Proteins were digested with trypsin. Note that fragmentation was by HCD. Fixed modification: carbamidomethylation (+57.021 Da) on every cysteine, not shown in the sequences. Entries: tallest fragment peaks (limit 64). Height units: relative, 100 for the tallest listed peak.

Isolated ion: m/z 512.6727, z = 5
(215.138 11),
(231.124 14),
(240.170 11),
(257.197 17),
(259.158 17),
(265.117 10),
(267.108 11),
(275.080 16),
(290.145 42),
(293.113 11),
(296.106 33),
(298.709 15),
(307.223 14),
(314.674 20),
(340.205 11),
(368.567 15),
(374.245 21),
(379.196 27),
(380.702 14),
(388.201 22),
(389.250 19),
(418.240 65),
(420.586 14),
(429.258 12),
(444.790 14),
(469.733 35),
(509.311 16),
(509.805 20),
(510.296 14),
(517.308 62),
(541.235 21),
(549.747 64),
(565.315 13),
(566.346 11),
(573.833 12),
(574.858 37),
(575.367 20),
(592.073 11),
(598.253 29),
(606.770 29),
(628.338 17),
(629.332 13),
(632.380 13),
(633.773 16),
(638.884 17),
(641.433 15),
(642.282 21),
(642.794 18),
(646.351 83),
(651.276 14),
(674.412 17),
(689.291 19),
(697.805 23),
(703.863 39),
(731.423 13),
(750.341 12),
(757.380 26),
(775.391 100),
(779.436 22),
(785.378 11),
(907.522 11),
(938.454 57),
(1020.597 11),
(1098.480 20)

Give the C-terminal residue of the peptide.
R = arginine.

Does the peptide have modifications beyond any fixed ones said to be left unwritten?
None.

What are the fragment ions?
290.145 [y_2] | 418.240 [y_3] | 517.308 [y_4] | 259.158 [y_4(2+)] | 646.351 [y_5] | 775.391 [y_6] | 388.201 [y_6(2+)] | 938.454 [y_7] | 469.733 [y_7(2+)] | 1098.480 [y_8] | 549.747 [y_8(2+)] | 606.770 [y_9(2+)] | 642.282 [y_10(2+)] | 257.197 [b_2] | 641.433 [b_6] | 574.858 [b_10(2+)] | 638.884 [b_11(2+)] | 674.412 [b_12(2+)] | 731.423 [b_13(2+)] | 628.338 [y_5-H2O] | 629.332 [y_5-NH3] | 314.674 [y_5-H2O(2+)] | 757.380 [y_6-H2O] | 379.196 [y_6-H2O(2+)] | 541.235 [y_8-NH3(2+)] | 598.253 [y_9-NH3(2+)] | 633.773 [y_10-NH3(2+)] | 697.805 [y_11-NH3(2+)] | 240.170 [b_2-NH3] | 444.790 [b_8-H2O(2+)] | 509.311 [b_9-H2O(2+)] | 509.805 [b_9-NH3(2+)] | 566.346 [b_10-NH3(2+)] | 215.138 [int(LT)] | 265.117 [int(YE-CO)] | 267.108 [int(HE)] | 275.080 [int(NC)] | 293.113 [int(YE)]

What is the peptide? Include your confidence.
- KKLTGIKHELQANCYEEVKDR (very high, 99%)

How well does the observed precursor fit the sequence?
Theory gives m/z 512.6728; the error is then -0.2 ppm.

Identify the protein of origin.
Cofilin-1 (CFL1, P23528), residues 126 to 146.